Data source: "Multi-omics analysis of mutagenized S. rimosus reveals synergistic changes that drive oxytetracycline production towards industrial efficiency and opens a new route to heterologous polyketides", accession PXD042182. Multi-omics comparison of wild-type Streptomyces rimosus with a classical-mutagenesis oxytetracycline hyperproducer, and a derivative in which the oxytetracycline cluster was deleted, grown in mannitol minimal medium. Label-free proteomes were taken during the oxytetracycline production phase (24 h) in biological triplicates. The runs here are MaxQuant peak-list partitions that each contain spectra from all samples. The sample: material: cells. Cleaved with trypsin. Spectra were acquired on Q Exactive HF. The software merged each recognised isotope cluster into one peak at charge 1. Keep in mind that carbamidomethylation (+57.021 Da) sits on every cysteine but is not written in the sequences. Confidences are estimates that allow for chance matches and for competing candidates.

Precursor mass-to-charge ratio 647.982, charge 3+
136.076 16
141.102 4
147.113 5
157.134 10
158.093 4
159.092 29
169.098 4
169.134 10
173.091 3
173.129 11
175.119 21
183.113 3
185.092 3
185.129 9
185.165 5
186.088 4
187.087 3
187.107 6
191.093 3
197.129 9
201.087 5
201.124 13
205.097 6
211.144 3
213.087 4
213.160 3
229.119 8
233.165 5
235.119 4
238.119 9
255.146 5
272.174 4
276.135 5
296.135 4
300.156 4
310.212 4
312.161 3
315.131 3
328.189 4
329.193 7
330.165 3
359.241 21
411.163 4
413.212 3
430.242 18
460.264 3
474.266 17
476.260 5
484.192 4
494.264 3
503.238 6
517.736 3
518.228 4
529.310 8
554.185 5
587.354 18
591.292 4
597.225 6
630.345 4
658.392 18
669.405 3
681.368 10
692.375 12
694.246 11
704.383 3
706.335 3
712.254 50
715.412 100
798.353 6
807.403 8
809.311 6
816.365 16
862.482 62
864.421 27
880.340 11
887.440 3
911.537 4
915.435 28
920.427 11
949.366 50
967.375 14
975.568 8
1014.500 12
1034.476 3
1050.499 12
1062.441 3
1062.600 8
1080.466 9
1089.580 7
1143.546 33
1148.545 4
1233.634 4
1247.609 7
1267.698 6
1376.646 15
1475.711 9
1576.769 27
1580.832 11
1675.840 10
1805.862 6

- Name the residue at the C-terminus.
  Arginine (R).

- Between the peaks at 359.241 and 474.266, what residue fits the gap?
  Observed 115.025, residue mass 115.027, matched to aspartate (D).

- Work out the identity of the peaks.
  y1 +R 175.119; y3 +AL 359.241; y4 +D 474.266; y5 +I 587.354; y6 +A 658.392; y7 +G 715.412; y8 +F 862.482; y9 +L 975.568; y10 +S 1062.600; b3 +TGH 296.135; b4 +D 411.163; b6 +GE 597.225; b7 +D 712.254; b8 +P 809.311; b9 +A 880.340; b10 +S 967.375; b10^2+ 484.192; b11 +L 1080.466; y1-NH3 158.093; b7-H2O 694.246; b10-H2O 949.366; b11-H2O 1062.441; internal PA-CO 141.102; internal AI-CO 157.134; internal PA 169.098; internal SL-CO 173.129; internal SL-H2O 183.113; internal DP-CO 185.092; internal AI 185.129; internal SL 201.124; internal FG 205.097; internal DP 213.087; internal ID 229.119; internal FGA 276.135; internal AID 300.156

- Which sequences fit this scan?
    TGHDGEDPASLFGAIDALR, 99%

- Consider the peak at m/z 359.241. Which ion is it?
  The peak at m/z 359.241 comes from y3, that is, the last 3 residues (ALR), charge 1+.